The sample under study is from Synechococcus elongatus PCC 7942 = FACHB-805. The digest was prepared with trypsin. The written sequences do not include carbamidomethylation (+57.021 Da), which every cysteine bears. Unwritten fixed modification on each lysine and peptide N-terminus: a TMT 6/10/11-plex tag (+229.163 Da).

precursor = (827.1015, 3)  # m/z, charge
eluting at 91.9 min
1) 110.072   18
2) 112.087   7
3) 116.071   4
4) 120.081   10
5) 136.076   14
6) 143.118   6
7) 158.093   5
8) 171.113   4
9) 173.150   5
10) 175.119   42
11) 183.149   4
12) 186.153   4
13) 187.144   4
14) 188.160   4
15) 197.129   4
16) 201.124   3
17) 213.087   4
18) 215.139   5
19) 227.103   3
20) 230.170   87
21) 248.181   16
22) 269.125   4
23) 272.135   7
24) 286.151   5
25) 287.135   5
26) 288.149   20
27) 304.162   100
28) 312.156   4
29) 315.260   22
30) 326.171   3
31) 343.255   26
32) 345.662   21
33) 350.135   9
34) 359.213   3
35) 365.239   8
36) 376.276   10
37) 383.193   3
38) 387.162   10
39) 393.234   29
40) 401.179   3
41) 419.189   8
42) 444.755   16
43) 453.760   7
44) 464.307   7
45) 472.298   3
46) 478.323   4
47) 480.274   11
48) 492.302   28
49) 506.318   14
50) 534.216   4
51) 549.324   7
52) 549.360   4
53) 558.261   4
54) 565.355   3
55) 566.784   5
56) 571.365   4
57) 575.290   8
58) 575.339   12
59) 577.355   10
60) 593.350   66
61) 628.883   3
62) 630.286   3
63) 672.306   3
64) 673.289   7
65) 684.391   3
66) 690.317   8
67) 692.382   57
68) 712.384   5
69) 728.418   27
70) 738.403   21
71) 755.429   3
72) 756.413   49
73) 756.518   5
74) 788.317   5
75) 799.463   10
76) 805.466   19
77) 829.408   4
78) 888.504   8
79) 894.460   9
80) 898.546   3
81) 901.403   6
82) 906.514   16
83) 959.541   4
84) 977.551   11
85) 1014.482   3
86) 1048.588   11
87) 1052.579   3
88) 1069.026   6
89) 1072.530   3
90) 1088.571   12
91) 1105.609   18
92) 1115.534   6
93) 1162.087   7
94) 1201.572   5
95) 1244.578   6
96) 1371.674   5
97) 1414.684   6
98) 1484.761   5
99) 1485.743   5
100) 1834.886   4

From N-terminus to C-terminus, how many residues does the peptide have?
Its length is 20 residues.

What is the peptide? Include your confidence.
IYADLTAAGIETLLDDRDER - secure, 99%

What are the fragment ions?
{"112.09": "imm R-NH3", "136.08": "imm Y", "143.12": "internal GI-CO", "158.09": "y1-NH3+", "171.11": "internal GI", "175.12": "y1+", "187.14": "internal LT-CO", "197.13": "internal LT-H2O", "215.14": "internal LT", "230.17": "cleaved tag", "272.14": "internal DR", "286.15": "y2-H2O+", "287.14": "y2-NH3+", "288.15": "y4++", "304.16": "y2+", "315.26": "a1+", "343.26": "b1+", "345.66": "y5++", "350.14": "internal YAD", "387.16": "internal DDR", "401.18": "y3-H2O+", "419.19": "y3+", "478.32": "a2+", "506.32": "b2+", "549.36": "a3+", "558.26": "y4-NH3+", "566.78": "y9++", "575.29": "y4+", "577.36": "b3+", "672.31": "y5-H2O+", "673.29": "y5-NH3+", "690.32": "y5+", "692.38": "b4+", "788.32": "y6-NH3+", "805.47": "b5+", "829.41": "y15-NH3++", "888.50": "b6-H2O+", "894.46": "y16++", "901.40": "y7-NH3+", "906.51": "b6+", "959.54": "b7-H2O+", "977.55": "b7+", "1014.48": "y8-NH3+", "1048.59": "b8+", "1069.03": "y19++", "1088.57": "b18++", "1105.61": "b9+", "1115.53": "y9-NH3+", "1244.58": "y10-NH3+", "1414.68": "y12-NH3+"}

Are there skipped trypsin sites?
Missed cleavages: 1; C-terminal to R17.

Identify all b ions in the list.
b1, b2, b3, b4, b5, b6, b7, b8, b9 and b18.

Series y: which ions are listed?
y1, y2, y3, y4, y5, y9, y16 and y19.

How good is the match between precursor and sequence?
The calculated value is m/z 827.1008, and the resulting error is +0.9 ppm.